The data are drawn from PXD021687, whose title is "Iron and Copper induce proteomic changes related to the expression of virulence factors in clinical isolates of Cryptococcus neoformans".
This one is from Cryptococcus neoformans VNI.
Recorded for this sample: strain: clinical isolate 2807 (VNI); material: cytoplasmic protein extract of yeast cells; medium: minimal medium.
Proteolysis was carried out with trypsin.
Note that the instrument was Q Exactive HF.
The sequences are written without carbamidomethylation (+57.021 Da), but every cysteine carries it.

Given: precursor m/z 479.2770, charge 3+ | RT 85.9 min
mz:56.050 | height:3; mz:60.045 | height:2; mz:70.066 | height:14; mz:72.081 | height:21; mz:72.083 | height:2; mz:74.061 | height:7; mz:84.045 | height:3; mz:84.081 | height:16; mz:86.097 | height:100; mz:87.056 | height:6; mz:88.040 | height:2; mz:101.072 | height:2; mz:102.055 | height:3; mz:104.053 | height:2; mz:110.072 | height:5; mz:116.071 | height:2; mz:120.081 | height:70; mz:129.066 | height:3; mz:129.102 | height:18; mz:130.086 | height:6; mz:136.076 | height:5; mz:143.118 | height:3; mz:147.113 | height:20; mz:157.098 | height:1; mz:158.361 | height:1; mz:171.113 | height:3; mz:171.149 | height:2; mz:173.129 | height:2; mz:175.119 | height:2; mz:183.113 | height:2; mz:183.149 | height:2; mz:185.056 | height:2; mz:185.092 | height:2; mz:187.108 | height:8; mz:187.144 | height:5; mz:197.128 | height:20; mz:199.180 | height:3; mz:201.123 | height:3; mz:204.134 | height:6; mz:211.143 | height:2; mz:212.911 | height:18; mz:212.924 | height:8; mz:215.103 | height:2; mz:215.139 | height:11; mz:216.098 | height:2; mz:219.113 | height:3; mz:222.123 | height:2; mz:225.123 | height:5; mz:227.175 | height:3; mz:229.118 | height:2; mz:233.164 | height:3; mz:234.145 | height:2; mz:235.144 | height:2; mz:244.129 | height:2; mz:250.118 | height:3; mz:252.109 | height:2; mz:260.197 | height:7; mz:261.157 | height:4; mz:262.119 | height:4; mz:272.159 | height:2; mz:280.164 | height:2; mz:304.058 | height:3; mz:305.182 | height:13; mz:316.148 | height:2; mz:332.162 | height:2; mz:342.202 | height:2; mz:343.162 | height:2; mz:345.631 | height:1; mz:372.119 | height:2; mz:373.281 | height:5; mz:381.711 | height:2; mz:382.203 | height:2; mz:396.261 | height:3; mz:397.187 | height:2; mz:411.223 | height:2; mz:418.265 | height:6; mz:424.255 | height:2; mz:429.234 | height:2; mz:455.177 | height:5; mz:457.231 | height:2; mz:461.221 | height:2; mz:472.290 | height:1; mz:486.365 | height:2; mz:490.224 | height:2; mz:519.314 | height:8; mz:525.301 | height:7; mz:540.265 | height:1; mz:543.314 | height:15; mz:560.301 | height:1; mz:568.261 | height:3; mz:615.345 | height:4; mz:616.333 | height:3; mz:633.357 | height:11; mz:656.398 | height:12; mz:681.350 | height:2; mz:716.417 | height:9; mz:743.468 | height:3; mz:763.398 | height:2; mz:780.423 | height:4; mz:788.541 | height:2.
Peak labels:
immonium V: 72.081
y1^2: 74.061
immonium K-NH3: 84.081
immonium L/I: 86.097
immonium N: 87.056
immonium D: 88.040
immonium F: 120.081
y1-H2O: 129.102
y1-NH3: 130.086
y1: 147.113
y2-NH3: 187.108
internal TL-CO: 187.144
internal TL-H2O: 197.128
y4-NH3^2: 201.123
y2: 204.134
b2-NH3: 211.143
internal VD: 215.103
internal TL: 215.139
internal NT: 216.098
internal LF-CO: 233.164
internal LF: 261.157
internal FN: 262.119
b5^2: 272.159
y3: 305.182
internal VDT: 316.148
y7-H2O^2: 381.711
y7-NH3^2: 382.203
y4: 418.265
b4-H2O: 424.255
internal VDTL: 429.234
y5: 519.314
b5-H2O: 525.301
b5: 543.314
y6-H2O: 615.345
y6-NH3: 616.333
y6: 633.357
b6: 656.398
y7-NH3: 763.398
y7: 780.423
ID: KVVDTLFNTITGK, probability 99%
Modifications: none; Chemical formula: C65H110N16O20; Monoisotopic mass: 1434.8082 Da; Matched intensity: 69%; Bonds covered: 8 of 12; Protein: UDP-glucose 6-dehydrogenase (CNAG_04969, J9VR87); Position in protein: 319-331; Neutral mass: 1434.809 Da